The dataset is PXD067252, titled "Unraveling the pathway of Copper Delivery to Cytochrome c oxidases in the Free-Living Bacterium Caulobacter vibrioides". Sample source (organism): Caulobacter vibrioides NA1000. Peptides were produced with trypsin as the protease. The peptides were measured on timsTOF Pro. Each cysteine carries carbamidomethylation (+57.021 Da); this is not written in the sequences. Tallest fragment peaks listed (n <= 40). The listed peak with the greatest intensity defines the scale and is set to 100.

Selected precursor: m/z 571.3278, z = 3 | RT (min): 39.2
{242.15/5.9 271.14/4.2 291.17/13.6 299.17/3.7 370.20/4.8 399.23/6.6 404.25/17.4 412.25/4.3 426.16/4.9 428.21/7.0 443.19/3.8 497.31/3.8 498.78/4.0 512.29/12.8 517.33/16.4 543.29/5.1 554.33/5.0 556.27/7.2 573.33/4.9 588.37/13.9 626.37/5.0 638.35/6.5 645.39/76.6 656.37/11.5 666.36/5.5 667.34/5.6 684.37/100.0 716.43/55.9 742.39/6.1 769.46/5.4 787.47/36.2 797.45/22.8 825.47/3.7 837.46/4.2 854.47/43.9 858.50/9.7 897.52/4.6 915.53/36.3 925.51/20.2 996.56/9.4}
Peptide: KQEGGALIGAAAGALLGSK
Est. probability: 99%
Mods: none; Molecular formula: C74H130N22O24; Calculated monoisotopic mass: 1710.9628 Da; Precursor error: -0.7 ppm; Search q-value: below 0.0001; Source protein: 17 kDa surface antigen (CCNA_00359, A0A0H3C5P3); Position in protein: 48-66; Species: Caulobacter vibrioides; Observed mass: 1710.962 Da
Peak annotations:
291.17  y3
404.25  y4
517.33  y5
588.37  y6
645.39  y7
716.43  y8
787.47  y9
858.50  y10
915.53  y11
684.37  b7
797.45  b8
399.23  b8++
854.47  b9
925.51  b10
996.56  b11
498.78  b11++
769.46  y9-H2O
897.52  y11-H2O
626.37  y15-H2O++
666.36  b7-H2O
667.34  b7-NH3
656.37  a7
271.14  GAAA internal
299.17  GGAL internal